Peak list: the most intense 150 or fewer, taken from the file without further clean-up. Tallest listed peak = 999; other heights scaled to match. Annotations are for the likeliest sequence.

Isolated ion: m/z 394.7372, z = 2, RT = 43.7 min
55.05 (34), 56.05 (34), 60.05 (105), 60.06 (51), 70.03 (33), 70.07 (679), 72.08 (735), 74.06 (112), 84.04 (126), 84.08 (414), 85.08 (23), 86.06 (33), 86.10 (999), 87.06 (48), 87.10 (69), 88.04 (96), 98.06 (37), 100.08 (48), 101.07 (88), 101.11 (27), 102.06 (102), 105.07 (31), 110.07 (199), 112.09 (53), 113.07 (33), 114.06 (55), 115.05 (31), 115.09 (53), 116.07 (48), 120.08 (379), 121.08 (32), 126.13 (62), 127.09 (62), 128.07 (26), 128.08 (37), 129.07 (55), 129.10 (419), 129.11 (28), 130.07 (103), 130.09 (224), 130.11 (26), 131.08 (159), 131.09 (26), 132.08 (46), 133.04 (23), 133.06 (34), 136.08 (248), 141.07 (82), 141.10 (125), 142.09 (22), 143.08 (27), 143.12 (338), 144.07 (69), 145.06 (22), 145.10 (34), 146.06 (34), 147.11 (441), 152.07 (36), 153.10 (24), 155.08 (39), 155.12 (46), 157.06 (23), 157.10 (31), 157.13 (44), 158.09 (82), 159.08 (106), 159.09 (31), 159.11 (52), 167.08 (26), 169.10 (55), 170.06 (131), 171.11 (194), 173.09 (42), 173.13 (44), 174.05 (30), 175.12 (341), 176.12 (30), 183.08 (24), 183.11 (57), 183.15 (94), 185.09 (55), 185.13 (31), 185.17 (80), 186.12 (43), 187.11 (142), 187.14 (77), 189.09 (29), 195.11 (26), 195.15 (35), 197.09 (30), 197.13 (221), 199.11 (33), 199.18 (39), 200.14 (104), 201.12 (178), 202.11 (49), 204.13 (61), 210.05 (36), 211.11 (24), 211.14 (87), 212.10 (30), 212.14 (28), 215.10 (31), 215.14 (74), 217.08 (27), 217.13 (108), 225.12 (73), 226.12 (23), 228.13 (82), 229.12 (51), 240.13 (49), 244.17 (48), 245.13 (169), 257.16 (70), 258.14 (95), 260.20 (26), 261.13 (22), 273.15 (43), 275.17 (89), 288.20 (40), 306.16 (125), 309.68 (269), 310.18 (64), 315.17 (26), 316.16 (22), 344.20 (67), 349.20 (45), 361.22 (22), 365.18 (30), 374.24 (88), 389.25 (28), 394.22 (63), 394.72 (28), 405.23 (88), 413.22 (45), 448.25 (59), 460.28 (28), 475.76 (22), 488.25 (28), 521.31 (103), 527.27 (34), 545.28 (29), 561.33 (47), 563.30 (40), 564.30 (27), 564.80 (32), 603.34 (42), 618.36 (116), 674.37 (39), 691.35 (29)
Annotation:
  72.08 imm. V
  70.07 imm. P
  147.11 y1
  129.10 y1-H2O
  84.08 imm. K-NH3
  120.08 imm. F
  143.12 a2
  309.68 y5++
  130.09 y1-NH3
  171.11 b2
  84.04 imm. Q-NH3
  618.36 y5
  521.31 y4
  258.14 y2-NH3
  275.17 y2
  101.07 imm. Q
  257.16 y2-H2O
  344.20 int. PFV
  121.08 imm. F 13C
  101.11 imm. K
  153.10 b2-H2O
  85.08 imm. K-NH3 13C
  316.16 int. APF
Call: VAPFVQK
Chance of being right: 0.95
Modified residues: none | Monoisotopic mass: 787.4592 Da | Precursor error: +0.8 ppm | Explained intensity: 37% | Precursor neutral mass: 787.460 Da

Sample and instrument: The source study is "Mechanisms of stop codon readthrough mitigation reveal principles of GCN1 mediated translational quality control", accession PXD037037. Organisms in this study: Caenorhabditis elegans and Homo sapiens. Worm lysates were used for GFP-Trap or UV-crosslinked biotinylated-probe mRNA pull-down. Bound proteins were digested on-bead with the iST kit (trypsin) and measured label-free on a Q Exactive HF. Digestion of the proteins employed trypsin. For these measurements the instrument was Q Exactive HF and fragmentation was done by HCD.